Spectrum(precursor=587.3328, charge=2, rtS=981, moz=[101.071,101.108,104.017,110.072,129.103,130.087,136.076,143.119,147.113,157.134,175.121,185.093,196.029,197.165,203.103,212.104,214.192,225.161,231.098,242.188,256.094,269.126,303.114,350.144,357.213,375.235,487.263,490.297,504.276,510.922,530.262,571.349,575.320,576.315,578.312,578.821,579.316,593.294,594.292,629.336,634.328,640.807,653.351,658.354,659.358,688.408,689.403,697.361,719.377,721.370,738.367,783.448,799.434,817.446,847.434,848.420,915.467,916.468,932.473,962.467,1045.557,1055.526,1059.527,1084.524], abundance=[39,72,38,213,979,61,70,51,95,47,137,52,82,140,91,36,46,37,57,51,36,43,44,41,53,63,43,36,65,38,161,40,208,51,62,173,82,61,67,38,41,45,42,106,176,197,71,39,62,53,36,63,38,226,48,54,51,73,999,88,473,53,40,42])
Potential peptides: {"KIDELAESIR": 0.99}
Modifications: none
Elemental formula: C50H88N14O18
Explained intensity: 43%
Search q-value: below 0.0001
Residues whose order the peaks leave open: S8-I9
Fragment annotation: y8 = 932.473; y9 = 1045.557; y7 = 817.446; y5 = 575.320; y6 = 688.408; p-NH3++ = 578.821; y1 = 175.121; a1 = 101.108; y4 = 504.276; y3 = 375.235; p-H2O++ = 578.312; b3 = 357.213; b2 = 242.188; a2 = 214.192; y4-NH3 = 487.263; b6-NH3 = 653.351; b7 = 799.434; b2-NH3 = 225.161

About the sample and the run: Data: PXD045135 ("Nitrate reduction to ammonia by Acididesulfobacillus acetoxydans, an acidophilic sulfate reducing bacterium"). Species: Acididesulfobacillus acetoxydans. Cleavage enzyme: trypsin. Acquisition details: instrument Orbitrap Exploris 480, fragmentation HCD.